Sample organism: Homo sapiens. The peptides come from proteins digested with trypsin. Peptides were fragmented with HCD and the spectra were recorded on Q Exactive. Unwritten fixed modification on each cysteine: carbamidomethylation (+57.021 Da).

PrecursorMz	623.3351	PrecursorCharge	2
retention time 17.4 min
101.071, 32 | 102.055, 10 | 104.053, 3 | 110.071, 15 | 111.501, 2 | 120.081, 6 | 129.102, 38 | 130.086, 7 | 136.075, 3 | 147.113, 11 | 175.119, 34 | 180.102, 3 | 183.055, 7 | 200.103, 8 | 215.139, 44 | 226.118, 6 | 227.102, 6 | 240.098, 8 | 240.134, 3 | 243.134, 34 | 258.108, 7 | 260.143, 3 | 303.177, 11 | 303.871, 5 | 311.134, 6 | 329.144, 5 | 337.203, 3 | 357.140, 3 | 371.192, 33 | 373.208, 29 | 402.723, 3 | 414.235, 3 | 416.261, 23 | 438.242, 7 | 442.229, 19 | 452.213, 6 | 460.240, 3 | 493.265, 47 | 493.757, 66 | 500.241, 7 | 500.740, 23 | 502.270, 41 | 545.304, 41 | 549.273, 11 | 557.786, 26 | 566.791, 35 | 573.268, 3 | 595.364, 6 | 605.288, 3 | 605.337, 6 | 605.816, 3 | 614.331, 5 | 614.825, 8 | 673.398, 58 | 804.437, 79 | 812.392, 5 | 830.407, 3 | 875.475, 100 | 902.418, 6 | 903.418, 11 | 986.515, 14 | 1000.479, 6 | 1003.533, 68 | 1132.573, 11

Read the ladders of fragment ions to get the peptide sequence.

The precursor's neutral mass is 1244.656 Da, given m/z 623.3351 and charge 2+.

y ladder, read from the C-terminal end, beginning with water plus a proton (19.018):
y1 175.119: +156.101 = R
y2 303.177: +128.058 = Q
y3 416.261: +113.084 = L/I
y4 545.304: +129.043 = E
y5 673.398: +128.094 = K
y6 804.437: +131.039 = M
y7 875.475: +71.038 = A
y8 1003.533: +128.058 = Q
y9 1132.573: +129.040 = E
Last y -> MH+ (whole peptide): 113.09 = L/I

b series, read from the N-terminus, beginning at a proton (1.007):
b2 243.134: +242.127 = a mass that would fit E + L/I, or K + N
b3 371.192: +128.058 = Q
b4 442.229: +71.037 = A
b5 573.268: +131.039 = M
b7 830.407: +257.139 = a mass that would fit E + K, or R + T
Final b -> MH+ less water: 397.25 = a stretch that the mass alone does not identify

Sequence matched: LEQAMKEIQR (theoretical mass 1244.655 Da). These steps cannot tell L from I.

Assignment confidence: 99%
Peak identities: 175.119 y1; 303.177 y2; 416.261 y3; 545.304 y4; 673.398 y5; 337.203 y5 2+; 804.437 y6; 402.723 y6 2+; 875.475 y7; 438.242 y7 2+; 1003.533 y8; 502.270 y8 2+; 1132.573 y9; 566.791 y9 2+; 243.134 b2; 371.192 b3; 442.229 b4; 573.268 b5; 830.407 b7; 986.515 y8-NH3; 493.265 y8-H2O 2+; 493.757 y8-NH3 2+; 557.786 y9-H2O 2+; 812.392 b7-H2O; 215.139 a2; 414.235 a4; 614.331 parent-H2O 2+; 614.825 parent-NH3 2+; 200.103 int(QA); 240.098 int(EQ-H2O); 258.108 int(EQ); 260.143 int(MK); 311.134 int(EQA-H2O); 329.144 int(EQA); 101.071 imm Q; 102.055 imm E; 104.053 imm M